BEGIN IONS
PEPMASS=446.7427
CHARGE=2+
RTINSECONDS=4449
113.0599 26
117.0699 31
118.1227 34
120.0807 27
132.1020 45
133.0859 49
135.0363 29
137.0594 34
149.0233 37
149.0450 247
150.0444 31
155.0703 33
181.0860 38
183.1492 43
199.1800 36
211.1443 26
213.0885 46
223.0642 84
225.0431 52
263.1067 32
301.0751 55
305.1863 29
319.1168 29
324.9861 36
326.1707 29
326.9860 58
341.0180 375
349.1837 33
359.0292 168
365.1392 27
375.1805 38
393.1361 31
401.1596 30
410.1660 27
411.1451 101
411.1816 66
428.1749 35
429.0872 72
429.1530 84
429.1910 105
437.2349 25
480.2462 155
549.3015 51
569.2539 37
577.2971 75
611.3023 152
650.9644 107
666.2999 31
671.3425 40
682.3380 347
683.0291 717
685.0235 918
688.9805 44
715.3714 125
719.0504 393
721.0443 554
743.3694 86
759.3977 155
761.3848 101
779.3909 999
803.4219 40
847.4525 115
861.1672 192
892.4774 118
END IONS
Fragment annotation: [(132.1020, "y1"), (183.1492, "a2"), (211.1443, "b2"), (326.1707, "b3"), (480.2462, "b5"), (549.3015, "y6-H2O"), (577.2971, "b6"), (682.3380, "y7"), (743.3694, "b8-H2O"), (761.3848, "b8"), (779.3909, "y8"), (892.4774, "precursor")]
Candidates, best first:
* LPDPGPPSL (prob. 0.95)
* LPDGKYSL (prob. 0.05)
Different peptides fit this precursor.
PTMs: none
Chemical formula: C41H65N9O13
Mass error: +0.7 ppm
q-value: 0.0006
Order not shown by the fragments: P4-G5, P7-S8

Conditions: The sample was obtained from Homo sapiens. Conditions of this sample: material: primary tumor tissue (rectum); clinical group: rectum adenocarcinoma; extract: HLA class I peptides (W6/32 immunoprecipitation). The experiment did not involve protease digestion of the sample. Instrument: Orbitrap Ascend.